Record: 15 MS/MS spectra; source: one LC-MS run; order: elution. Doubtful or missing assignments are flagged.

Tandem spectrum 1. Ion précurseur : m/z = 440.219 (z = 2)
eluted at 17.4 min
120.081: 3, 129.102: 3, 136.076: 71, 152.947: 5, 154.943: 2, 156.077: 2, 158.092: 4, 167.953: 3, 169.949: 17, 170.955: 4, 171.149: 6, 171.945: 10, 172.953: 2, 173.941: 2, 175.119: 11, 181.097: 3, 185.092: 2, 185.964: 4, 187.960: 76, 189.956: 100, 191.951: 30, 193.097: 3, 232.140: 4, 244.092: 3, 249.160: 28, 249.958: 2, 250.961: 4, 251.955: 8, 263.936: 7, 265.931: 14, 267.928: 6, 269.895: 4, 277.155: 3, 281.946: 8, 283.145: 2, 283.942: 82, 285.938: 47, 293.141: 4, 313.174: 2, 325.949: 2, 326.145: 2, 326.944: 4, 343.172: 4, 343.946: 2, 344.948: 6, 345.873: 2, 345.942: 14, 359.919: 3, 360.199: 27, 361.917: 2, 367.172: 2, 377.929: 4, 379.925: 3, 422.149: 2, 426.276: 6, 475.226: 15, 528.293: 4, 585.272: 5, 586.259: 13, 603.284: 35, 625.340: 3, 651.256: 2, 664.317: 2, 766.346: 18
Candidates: {"LYQDQGR": 0.98}
Peak assignments:
136.076,Imm-Y
158.092,y1-NH3
175.119,y1
232.140,y2
249.160,a2
277.155,b2
293.141,y5-H2O^2
343.172,y3-NH3
360.199,y3
475.226,y4
585.272,y5-H2O
586.259,y5-NH3
603.284,y5
766.346,y6

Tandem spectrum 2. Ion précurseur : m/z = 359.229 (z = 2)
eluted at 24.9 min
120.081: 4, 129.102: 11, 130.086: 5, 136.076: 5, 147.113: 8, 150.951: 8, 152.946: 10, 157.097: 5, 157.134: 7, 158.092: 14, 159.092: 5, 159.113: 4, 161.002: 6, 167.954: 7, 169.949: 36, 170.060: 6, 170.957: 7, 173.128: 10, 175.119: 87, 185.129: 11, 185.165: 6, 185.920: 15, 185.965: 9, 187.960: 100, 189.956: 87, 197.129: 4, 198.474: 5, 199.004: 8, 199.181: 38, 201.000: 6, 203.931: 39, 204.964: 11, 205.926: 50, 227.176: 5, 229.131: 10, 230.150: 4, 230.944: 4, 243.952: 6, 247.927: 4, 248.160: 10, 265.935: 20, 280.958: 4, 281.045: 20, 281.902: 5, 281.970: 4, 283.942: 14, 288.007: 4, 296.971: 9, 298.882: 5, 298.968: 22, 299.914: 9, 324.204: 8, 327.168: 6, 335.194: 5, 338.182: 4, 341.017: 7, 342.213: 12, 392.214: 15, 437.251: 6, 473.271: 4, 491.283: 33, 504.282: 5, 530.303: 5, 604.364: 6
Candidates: {"LIVGSTK": 0.90}
Peak assignments:
129.102,y1-H2O
130.086,y1-NH3
147.113,y1
199.181,a2
227.176,b2
230.150,y2-H2O
248.160,y2
335.194,y3
392.214,y4
473.271,y5-H2O
491.283,y5
604.364,y6

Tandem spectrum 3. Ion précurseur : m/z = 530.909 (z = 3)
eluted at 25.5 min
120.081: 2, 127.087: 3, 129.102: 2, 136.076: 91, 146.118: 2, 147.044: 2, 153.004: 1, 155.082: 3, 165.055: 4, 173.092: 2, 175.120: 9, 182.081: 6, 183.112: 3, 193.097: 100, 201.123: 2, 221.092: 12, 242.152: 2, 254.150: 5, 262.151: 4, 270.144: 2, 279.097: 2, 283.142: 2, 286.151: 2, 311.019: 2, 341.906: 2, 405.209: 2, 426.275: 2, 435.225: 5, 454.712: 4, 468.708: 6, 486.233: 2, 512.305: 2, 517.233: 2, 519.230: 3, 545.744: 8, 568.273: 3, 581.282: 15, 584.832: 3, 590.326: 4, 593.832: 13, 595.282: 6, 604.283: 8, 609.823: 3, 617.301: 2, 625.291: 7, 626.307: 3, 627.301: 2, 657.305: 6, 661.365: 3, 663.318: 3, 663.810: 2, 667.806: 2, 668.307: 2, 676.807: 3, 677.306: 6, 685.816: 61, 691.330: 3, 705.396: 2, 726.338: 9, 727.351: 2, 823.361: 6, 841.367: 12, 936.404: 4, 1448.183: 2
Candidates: not identified
Part of the spectrum fits: GYDTGYTER, 2+, precursor 531.23. Ions: y1 175.120, b2 221.092, y3 405.209, y4 568.273, y5 625.291, y6 726.338, y7 841.367

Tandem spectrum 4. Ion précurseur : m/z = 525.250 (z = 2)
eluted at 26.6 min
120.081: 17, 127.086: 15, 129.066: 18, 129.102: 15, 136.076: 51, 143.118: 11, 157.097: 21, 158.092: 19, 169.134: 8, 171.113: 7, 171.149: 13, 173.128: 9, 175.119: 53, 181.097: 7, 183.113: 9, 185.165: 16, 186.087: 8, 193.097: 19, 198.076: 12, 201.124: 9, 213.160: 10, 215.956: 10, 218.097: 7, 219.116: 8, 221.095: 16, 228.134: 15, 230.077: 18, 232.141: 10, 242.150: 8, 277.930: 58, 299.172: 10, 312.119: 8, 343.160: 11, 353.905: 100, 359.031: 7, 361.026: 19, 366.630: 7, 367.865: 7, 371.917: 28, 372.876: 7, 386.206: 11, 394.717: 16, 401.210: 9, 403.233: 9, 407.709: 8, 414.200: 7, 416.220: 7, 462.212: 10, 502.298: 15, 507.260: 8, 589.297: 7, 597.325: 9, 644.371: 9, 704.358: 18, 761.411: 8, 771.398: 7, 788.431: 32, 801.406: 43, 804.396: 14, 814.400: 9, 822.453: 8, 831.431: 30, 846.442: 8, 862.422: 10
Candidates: {"M[+15.9949]TPSDVVER": 0.75}
Peak assignments:
158.092,y1-NH3
175.119,y1
221.095,a2
386.206,y3-NH3
401.210,y7^2
403.233,y3
502.298,y4
704.358,y6
801.406,y7

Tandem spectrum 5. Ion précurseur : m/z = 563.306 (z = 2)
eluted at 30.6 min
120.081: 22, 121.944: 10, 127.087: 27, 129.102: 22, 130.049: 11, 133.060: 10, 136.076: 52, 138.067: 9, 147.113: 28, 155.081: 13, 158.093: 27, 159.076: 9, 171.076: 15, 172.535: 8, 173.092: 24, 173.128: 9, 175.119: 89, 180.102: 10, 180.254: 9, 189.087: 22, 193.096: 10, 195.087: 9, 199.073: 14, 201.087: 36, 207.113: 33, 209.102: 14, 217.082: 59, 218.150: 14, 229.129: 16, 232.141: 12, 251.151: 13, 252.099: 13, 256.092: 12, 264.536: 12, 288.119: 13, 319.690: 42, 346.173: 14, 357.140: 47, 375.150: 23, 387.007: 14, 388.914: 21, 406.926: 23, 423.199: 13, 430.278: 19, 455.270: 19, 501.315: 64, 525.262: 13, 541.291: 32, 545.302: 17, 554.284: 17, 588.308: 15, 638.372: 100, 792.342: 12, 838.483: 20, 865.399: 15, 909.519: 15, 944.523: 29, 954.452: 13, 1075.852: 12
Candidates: {"TDASIHAALAR": 0.85}
Peak assignments:
158.093,y1-NH3
159.076,int AS
175.119,y1
189.087,a2
199.073,b2-H2O
209.102,int HA
217.082,b2
229.129,y2-NH3
251.151,int IH
288.119,b3
319.690,y6^2
357.140,b4-H2O
375.150,b4
430.278,y4
455.270,y9^2
501.315,y5
638.372,y6
838.483,y8
909.519,y9

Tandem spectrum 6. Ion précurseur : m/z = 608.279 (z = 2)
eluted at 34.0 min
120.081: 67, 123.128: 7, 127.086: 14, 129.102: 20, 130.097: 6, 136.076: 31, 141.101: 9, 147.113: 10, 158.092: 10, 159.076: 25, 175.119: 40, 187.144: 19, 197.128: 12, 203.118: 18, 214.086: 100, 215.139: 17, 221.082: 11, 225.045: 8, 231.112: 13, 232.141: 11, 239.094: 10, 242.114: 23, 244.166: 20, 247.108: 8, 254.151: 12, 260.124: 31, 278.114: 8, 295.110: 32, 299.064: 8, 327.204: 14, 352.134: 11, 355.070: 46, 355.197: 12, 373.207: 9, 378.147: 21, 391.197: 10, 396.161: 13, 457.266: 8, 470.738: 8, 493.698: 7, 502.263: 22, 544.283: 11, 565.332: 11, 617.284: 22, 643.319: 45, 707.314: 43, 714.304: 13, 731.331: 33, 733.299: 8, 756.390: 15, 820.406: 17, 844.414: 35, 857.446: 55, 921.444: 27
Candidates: {"FM[+15.9949]TIAEQM[+15.9949]GR": 0.65}
Peak assignments:
120.081,Imm-F
158.092,y1-NH3
175.119,y1
231.112,b2-CH4SO
232.141,y2
295.110,b2
378.147,b3-H2O
396.161,b3
643.319,y6-CH4SO
707.314,y6
820.406,y7
857.446,y8-CH4SO
921.444,y8

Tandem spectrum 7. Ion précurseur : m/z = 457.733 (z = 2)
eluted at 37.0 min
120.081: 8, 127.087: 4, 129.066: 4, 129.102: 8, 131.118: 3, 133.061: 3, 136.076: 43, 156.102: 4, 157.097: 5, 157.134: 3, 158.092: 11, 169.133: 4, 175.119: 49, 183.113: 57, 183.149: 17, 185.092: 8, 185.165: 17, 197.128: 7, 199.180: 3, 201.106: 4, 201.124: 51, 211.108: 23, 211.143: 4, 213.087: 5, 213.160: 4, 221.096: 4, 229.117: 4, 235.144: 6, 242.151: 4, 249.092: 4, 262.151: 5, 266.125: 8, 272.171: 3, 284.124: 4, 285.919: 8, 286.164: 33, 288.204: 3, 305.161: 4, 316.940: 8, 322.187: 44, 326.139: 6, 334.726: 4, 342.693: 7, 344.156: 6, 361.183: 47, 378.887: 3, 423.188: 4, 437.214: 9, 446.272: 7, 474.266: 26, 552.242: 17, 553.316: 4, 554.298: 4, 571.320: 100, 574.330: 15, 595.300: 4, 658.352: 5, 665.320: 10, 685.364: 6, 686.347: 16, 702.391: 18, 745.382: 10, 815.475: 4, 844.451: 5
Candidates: {"EVDPEGIR": 0.80}
Peak assignments:
158.092,y1-NH3
175.119,y1
185.092,int DP-CO
201.124,a2
211.108,b2-H2O
213.087,int DP
229.117,b2
284.124,int PEG
286.164,y5^2
288.204,y2
423.188,b4-H2O
474.266,y4
554.298,y5-NH3
571.320,y5
686.347,y6

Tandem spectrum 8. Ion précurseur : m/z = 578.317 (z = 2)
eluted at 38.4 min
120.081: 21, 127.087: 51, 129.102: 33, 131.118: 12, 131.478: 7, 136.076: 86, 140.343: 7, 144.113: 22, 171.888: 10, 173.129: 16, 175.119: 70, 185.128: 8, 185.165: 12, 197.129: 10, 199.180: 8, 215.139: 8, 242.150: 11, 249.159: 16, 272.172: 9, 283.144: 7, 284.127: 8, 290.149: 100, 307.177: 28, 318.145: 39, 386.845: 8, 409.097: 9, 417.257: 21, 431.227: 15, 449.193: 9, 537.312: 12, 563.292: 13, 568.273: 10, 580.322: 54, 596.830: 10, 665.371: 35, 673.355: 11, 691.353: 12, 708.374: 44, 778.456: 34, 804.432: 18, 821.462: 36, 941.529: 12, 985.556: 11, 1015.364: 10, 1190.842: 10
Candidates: none found

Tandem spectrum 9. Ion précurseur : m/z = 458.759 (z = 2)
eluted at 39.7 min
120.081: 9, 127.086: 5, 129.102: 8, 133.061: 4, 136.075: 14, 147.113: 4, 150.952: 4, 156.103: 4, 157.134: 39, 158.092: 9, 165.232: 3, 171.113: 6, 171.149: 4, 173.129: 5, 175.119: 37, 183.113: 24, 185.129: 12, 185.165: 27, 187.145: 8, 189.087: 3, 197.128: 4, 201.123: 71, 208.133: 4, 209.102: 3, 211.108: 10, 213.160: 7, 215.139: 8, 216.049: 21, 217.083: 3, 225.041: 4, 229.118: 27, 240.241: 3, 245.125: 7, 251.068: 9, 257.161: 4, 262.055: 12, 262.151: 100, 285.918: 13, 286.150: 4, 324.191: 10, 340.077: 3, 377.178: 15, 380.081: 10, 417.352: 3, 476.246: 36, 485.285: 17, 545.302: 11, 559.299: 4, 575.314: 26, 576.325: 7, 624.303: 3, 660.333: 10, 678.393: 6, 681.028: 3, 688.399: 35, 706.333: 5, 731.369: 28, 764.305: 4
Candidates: {"EVLVVDSR": 0.98}
Peak assignments:
158.092,y1-NH3
175.119,y1
185.165,int VL-CO
201.123,a2
211.108,b2-H2O
213.160,int VL
229.118,b2
245.125,y2-NH3
262.151,y2
324.191,b3-H2O
377.178,y3
476.246,y4
575.314,y5
688.399,y6

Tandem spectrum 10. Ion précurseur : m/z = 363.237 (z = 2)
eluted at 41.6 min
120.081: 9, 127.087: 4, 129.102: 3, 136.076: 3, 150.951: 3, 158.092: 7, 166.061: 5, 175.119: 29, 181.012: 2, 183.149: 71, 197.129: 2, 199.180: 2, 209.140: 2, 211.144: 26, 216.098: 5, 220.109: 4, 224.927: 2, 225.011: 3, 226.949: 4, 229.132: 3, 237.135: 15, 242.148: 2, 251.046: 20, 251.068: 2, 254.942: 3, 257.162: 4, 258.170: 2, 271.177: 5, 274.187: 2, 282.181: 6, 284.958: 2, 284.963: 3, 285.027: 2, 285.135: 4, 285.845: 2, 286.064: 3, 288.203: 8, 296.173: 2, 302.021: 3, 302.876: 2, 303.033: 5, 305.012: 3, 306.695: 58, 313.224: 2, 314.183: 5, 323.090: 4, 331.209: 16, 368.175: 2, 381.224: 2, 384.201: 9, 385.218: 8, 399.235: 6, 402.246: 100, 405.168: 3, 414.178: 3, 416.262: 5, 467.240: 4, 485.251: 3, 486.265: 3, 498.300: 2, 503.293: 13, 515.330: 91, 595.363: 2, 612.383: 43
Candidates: {"LPLAGVR": 0.95}
Peak assignments:
158.092,y1-NH3
175.119,y1
183.149,a2
211.144,b2
257.162,y2-NH3
258.170,y5^2
274.187,y2
282.181,int PLA
306.695,y6^2
314.183,y3-NH3
331.209,y3
385.218,y4-NH3
402.246,y4
498.300,y5-NH3
515.330,y5
612.383,y6

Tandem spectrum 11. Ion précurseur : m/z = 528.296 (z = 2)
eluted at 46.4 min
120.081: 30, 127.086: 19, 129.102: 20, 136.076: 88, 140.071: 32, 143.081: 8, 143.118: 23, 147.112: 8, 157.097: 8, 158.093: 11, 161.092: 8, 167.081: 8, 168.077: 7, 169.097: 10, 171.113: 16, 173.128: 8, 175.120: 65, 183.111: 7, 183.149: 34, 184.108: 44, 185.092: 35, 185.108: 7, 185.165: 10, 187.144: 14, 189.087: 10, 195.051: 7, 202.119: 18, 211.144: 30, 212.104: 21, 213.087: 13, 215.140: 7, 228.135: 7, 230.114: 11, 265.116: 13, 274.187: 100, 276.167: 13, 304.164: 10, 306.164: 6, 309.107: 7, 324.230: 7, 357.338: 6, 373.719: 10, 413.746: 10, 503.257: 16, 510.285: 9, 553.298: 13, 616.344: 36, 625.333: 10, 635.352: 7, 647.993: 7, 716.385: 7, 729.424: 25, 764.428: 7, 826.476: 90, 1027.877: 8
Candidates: {"QTPLLNDVR": 0.98}
Peak assignments:
158.093,y1-NH3
175.120,y1
202.119,a2
212.104,b2-H2O
213.087,b2-NH3
230.114,b2
274.187,y2
324.230,int PLL
413.746,y7^2
503.257,y4
553.298,int PLLND
616.344,y5
729.424,y6
826.476,y7

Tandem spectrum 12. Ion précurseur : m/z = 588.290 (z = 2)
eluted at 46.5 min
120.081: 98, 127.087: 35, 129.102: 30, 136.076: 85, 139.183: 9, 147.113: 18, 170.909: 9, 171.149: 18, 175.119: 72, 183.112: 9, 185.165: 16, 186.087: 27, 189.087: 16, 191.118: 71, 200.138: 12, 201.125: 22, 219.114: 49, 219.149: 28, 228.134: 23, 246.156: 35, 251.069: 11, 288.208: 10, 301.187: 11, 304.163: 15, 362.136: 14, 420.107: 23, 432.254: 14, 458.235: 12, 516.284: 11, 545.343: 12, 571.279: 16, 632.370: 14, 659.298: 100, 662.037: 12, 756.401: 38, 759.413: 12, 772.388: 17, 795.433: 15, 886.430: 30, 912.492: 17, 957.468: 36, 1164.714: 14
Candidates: {"AFANLPEEER": 0.90}
Peak assignments:
120.081,Imm-F
175.119,y1
186.087,int AN
191.118,a2
200.138,int NL-CO
219.114,b2
228.134,int NL
304.163,y2
659.298,y5
772.388,y6
886.430,y7
957.468,y8

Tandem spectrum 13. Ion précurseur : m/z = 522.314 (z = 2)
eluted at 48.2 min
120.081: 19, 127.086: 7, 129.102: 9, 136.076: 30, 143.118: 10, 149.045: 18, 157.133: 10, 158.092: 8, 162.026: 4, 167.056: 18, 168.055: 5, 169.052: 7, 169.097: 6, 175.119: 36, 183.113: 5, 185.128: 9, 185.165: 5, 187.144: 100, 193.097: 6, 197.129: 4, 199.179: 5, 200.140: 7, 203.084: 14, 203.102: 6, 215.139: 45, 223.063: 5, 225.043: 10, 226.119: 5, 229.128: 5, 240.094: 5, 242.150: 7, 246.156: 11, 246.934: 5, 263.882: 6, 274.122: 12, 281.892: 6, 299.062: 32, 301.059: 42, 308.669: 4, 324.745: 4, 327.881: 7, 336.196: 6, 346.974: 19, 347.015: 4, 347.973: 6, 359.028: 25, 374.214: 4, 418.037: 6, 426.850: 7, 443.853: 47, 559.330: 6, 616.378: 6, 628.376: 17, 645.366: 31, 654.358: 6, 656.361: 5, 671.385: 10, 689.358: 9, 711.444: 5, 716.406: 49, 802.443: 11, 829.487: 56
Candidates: {"TLLASNVVAR": 0.85}
Peak assignments:
158.092,y1-NH3
175.119,y1
187.144,a2
197.129,b2-H2O
215.139,b2
229.128,y2-NH3
246.156,y2
645.366,y6
716.406,y7
829.487,y8

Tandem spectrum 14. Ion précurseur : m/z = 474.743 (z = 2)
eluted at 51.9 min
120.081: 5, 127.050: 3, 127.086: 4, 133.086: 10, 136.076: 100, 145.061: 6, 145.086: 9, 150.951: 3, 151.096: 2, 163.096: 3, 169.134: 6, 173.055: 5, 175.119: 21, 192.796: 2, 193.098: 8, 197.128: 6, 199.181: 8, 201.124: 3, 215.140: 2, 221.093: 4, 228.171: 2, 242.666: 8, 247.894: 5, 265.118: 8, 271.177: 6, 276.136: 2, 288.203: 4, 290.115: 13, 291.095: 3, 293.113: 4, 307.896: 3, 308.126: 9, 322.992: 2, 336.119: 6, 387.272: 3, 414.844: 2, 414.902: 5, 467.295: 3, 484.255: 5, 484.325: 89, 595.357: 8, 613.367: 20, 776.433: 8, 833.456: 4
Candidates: {"GDYEIPVR": 0.50, "GDYEPIVR": 0.10}
Peak assignments (top candidate):
136.076,Imm-Y
145.061,a2
169.134,int PV-CO
173.055,b2
175.119,y1
197.128,int PV
242.666,y4^2
265.118,int YE-CO
293.113,int YE
308.126,a3
336.119,b3
467.295,y4-NH3
484.325,y4
595.357,y5-H2O
613.367,y5
776.433,y6

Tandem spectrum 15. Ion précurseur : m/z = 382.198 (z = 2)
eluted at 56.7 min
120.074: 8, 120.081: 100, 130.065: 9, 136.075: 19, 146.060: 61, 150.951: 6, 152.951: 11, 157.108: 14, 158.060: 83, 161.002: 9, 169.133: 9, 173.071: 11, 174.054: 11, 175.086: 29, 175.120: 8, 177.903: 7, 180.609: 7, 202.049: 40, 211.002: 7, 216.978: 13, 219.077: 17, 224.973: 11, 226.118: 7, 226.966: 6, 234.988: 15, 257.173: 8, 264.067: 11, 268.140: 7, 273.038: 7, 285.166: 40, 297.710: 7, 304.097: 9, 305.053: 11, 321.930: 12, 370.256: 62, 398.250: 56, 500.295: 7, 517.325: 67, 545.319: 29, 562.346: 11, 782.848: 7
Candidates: unknown

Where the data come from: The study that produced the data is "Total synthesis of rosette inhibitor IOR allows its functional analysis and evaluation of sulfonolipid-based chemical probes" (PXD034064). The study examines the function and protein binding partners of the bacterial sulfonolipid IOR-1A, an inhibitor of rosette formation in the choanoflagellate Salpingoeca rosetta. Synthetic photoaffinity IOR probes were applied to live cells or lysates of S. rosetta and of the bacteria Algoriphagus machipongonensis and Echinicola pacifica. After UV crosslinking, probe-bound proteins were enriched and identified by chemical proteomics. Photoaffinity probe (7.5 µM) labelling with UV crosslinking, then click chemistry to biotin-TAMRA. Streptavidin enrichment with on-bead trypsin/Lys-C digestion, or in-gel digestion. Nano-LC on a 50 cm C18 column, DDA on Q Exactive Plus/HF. For digestion, trypsin was used.